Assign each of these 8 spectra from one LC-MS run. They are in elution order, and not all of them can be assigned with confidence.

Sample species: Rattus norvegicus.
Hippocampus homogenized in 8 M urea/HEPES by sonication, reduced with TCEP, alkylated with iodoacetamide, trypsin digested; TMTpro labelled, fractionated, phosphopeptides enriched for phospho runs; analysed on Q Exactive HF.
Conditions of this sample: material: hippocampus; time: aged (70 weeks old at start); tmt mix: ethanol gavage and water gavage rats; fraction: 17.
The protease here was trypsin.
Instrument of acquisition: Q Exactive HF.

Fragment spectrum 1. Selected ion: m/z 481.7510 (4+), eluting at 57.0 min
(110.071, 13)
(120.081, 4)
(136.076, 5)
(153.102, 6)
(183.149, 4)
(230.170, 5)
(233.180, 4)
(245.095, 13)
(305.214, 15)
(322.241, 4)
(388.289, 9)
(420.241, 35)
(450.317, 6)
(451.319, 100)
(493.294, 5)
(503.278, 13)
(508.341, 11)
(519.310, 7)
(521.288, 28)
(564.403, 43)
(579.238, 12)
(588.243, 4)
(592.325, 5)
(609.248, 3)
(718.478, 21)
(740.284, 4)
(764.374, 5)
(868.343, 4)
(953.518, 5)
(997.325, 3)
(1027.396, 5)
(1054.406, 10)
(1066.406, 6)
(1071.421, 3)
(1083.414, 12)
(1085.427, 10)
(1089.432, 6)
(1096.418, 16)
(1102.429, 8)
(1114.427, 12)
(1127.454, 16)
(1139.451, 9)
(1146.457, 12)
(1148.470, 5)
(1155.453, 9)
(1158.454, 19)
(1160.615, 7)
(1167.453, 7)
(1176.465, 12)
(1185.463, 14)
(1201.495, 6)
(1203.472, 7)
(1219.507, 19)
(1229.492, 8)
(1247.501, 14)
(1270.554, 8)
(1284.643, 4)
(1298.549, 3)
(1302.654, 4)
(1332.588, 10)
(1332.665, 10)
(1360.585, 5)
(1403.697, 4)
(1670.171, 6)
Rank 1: [TMTpro]-DTAGDASESALLK[TMTpro] + a calcium ion in place of two protons (+37.947 Da) (site open)
Posterior probability: 90%
Identified fragments: y1 at 451.319; y2 at 564.403; y8 at 1160.615; y10 at 1332.665; y11 at 1403.697; b1 at 420.241; b2 at 521.288; b3 at 592.325; b5 at 764.374; b8 at 1089.432; b9 at 1176.465; b10 at 1247.501; b11 at 1360.585; b2-H2O at 503.278; b8-H2O at 1071.421; b9-H2O at 1158.454; b10-H2O at 1229.492; a2 at 493.294; a9 at 1148.470; a10 at 1219.507; a11 at 1332.588; whole tag at 305.214

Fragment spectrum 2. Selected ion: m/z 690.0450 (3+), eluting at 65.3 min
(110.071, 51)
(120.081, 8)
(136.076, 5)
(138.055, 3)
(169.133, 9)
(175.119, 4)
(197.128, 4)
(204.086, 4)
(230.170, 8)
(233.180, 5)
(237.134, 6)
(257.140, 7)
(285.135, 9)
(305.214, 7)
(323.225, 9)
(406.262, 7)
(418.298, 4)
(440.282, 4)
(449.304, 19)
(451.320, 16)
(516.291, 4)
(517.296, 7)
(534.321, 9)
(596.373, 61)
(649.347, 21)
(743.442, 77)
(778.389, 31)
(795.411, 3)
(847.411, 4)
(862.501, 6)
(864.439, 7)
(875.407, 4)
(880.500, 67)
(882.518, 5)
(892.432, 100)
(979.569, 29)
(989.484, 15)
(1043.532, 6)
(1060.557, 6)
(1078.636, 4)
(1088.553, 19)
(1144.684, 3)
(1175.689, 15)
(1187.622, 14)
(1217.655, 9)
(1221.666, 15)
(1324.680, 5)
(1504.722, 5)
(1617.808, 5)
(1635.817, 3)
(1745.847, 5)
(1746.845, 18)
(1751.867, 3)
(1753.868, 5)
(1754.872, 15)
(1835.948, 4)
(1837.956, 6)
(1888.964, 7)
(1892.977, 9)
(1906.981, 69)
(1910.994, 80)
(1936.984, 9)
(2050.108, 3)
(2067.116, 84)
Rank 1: none found

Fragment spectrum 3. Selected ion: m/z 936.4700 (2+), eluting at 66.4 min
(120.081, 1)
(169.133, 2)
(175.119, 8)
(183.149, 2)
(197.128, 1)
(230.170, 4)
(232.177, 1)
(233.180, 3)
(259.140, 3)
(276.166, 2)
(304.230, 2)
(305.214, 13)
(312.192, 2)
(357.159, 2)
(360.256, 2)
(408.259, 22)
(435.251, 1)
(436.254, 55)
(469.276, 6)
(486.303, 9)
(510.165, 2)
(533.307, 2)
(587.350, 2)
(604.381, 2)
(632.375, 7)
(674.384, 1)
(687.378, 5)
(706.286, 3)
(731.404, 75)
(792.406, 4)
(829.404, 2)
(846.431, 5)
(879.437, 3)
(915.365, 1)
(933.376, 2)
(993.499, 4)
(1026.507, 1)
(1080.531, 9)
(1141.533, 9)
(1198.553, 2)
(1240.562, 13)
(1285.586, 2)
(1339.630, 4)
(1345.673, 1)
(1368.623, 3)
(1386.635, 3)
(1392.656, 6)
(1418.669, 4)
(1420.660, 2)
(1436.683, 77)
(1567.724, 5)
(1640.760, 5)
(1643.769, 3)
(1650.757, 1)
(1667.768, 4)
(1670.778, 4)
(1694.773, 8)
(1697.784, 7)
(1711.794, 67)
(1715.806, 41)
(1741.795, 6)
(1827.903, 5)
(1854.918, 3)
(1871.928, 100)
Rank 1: [TMTpro]-MPVC[Carbamidomethyl]SFN[Deamidated]GSTPITR
Posterior probability: 99%
Identified fragments: y1 at 175.119; y2 at 276.166; y4 at 486.303; y5 at 587.350; y6 at 674.384; y7 at 731.404; y8 at 846.431; y9 at 993.499; y10 at 1080.531; y11 at 1240.562; y12 at 1339.630; y13 at 1436.683; b1 at 436.254; b2 at 533.307; b3 at 632.375; b4 at 792.406; b5 at 879.437; b6 at 1026.507; b7 at 1141.533; b8 at 1198.553; b9 at 1285.586; b10 at 1386.635; y2-NH3 at 259.140; y4-NH3 at 469.276; y8-NH3 at 829.404; y13-H2O at 1418.669; b10-H2O at 1368.623; a1 at 408.259; a3 at 604.381; parent at 1871.928; PV-CO internal at 169.133; PV internal at 197.128; TPI internal at 312.192; PVC[Carbamidomethyl] internal at 357.159; C[Carbamidomethyl]SFN[Deamidated] internal at 510.165; PVC[Carbamidomethyl]SFN[Deamidated] internal at 706.286; Imm-F at 120.081; whole tag at 305.214

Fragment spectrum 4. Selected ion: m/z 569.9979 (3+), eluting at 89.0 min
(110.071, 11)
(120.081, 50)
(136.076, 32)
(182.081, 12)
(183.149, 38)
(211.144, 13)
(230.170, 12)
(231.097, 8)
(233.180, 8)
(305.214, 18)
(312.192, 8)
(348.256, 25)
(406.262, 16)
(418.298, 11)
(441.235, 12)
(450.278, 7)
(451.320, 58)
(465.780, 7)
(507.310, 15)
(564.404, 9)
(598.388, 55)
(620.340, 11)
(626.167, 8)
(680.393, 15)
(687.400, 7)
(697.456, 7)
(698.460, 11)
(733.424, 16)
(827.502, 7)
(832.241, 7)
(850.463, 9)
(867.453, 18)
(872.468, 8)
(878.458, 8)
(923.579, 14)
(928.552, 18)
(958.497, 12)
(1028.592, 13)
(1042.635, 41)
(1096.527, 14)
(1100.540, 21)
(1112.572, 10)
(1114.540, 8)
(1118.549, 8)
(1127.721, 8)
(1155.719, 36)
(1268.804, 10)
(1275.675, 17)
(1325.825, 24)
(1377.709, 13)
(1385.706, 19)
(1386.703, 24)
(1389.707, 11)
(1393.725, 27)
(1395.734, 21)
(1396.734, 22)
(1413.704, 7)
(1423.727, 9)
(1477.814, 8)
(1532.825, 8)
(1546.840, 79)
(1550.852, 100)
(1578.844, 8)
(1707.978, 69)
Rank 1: [TMTpro]-LFDELVVDK[TMTpro] plus a sodium ion in place of a proton (+21.982 Da), site not determined
Posterior probability: 40%
Identified fragments: y1 at 451.320; y3 at 687.400; y5++ at 450.278; y6 at 1028.592; b1 at 418.298; b3 at 680.393; parent at 1707.978; Imm-F at 120.081; whole tag at 305.214

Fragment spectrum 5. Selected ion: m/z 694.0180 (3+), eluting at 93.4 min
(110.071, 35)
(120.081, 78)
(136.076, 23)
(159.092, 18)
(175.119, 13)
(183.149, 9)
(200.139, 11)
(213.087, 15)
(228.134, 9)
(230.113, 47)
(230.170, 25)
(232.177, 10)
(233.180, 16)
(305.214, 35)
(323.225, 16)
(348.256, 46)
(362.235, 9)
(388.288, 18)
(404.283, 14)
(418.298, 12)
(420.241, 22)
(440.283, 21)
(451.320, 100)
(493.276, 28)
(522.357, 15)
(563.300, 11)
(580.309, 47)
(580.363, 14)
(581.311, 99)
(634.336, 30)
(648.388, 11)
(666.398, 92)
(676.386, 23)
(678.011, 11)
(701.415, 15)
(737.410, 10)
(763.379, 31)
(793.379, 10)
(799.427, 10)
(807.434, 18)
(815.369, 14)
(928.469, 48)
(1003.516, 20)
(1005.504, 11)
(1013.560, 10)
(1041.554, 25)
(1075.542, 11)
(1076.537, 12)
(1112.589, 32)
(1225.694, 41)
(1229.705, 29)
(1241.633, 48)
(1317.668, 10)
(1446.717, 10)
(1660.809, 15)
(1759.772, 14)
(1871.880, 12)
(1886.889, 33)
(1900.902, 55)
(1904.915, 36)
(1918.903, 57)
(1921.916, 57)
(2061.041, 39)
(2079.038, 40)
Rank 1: [TMTpro]-DVDEIEAWISEK[TMTpro] + a calcium ion in place of two protons (+37.947 Da) (site open)
Posterior probability: 90%
Identified fragments: y1 at 451.320; y6 at 1075.542; y8 at 1317.668; y9 at 1446.717; y11 at 1660.809; b1 at 420.241; b3 at 634.336; b4 at 763.379; b6 at 1005.504; b7 at 1076.537; Imm-W at 159.092; whole tag at 305.214

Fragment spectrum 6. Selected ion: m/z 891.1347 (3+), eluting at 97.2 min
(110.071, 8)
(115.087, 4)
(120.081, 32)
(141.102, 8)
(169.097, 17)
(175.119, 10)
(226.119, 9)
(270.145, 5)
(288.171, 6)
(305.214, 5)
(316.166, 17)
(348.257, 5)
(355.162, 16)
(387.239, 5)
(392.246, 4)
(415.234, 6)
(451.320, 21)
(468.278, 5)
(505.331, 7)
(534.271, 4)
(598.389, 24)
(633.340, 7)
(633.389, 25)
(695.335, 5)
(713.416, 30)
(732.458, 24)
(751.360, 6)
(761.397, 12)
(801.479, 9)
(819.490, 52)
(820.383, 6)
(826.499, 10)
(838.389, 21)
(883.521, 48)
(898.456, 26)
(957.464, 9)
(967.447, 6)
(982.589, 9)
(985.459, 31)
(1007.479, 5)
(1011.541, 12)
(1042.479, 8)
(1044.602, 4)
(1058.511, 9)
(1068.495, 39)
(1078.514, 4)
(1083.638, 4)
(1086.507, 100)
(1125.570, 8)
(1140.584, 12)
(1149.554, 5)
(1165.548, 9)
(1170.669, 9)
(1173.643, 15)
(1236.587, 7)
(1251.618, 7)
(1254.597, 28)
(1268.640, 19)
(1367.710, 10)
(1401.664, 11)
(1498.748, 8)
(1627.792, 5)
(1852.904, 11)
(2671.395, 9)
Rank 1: [TMTpro]-SLQVSPQEMVQEIHQVLMDR
Posterior probability: 99%
Identified fragments: y1 at 175.119; y4 at 534.271; y5 at 633.340; y6 at 761.397; y7 at 898.456; y8 at 1011.541; y9 at 1140.584; y10 at 1268.640; y11 at 1367.710; y12 at 1498.748; y13 at 1627.792; y15 at 1852.904; b1 at 392.246; b2 at 505.331; b3 at 633.389; b4 at 732.458; b5 at 819.490; b7 at 1044.602; b8 at 1173.643; y10-NH3 at 1251.618; b5-H2O at 801.479; parent at 2671.395; PQE internal at 355.162; Imm-H at 110.071; whole tag at 305.214

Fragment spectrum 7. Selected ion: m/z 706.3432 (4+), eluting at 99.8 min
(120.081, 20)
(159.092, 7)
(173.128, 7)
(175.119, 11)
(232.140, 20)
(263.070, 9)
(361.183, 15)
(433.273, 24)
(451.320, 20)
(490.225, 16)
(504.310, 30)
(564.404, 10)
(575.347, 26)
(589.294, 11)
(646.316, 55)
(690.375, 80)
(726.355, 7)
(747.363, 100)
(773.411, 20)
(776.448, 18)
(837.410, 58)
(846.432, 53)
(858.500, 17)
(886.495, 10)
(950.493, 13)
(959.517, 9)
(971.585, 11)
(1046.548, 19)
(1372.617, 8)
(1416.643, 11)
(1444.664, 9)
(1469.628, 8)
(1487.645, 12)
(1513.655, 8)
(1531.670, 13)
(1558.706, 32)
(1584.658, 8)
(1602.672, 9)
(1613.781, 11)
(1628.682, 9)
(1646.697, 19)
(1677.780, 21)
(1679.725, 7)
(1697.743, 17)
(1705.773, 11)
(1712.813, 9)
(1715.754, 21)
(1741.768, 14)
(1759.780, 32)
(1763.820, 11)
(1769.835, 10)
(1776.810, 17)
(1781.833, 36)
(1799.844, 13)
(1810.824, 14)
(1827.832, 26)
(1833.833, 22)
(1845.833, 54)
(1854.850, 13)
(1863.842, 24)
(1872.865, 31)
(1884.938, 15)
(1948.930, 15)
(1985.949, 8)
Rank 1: [TMTpro]-QAADM[Oxidation]ILLDDNFASIVTGVEEGR with a calcium ion in place of two protons (+37.947 Da); the site is not settled
Posterior probability: 90%
Identified fragments: y1 at 175.119; y2 at 232.140; y3 at 361.183; y4 at 490.225; y5 at 589.294; y6 at 646.316; y7 at 747.363; y8 at 846.432; y9 at 959.517; y10 at 1046.548; y15 at 1646.697; y16 at 1759.780; y17 at 1872.865; y18 at 1985.949; b1 at 433.273; b2 at 504.310; b3 at 575.347; b4 at 690.375; b5 at 837.410; b6 at 950.493; b10 at 1444.664; b11 at 1558.706; b12 at 1705.773; b13 at 1776.810; b14 at 1863.842; y15-H2O at 1628.682; y16-H2O at 1741.768; y17-H2O at 1854.850; b5-CH4SO at 773.411; b6-CH4SO at 886.495; b13-CH4SO at 1712.813; b14-CH4SO at 1799.844; b14-H2O at 1845.833; a12 at 1677.780; DM[Oxidation] internal at 263.070; Imm-F at 120.081

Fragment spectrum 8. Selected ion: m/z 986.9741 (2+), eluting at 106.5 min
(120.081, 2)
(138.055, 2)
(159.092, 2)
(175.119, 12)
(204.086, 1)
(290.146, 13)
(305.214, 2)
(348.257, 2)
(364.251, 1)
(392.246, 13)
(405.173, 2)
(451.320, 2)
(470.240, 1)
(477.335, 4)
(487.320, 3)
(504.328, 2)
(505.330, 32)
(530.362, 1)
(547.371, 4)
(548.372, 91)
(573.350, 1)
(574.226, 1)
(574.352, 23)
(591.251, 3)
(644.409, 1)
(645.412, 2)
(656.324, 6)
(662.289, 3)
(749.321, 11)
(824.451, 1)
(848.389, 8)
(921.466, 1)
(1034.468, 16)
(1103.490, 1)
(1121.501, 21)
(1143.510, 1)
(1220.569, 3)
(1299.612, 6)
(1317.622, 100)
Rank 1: [TMTpro]-SLC[Trioxidation]PVSWVSAWDDR
Posterior probability: 90%
Identified fragments: y1 at 175.119; y2 at 290.146; y3 at 405.173; y4 at 591.251; y5 at 662.289; y6 at 749.321; y7 at 848.389; y8 at 1034.468; y9 at 1121.501; y10 at 1220.569; y11 at 1317.622; b1 at 392.246; b2 at 505.330; b3 at 656.324; y4-NH3 at 574.226; y9-H2O at 1103.490; y11-H2O at 1299.612; b2-H2O at 487.320; b6-H2O at 921.466; a1 at 364.251; a2 at 477.335; PVSW internal at 470.240; Imm-W at 159.092; whole tag at 305.214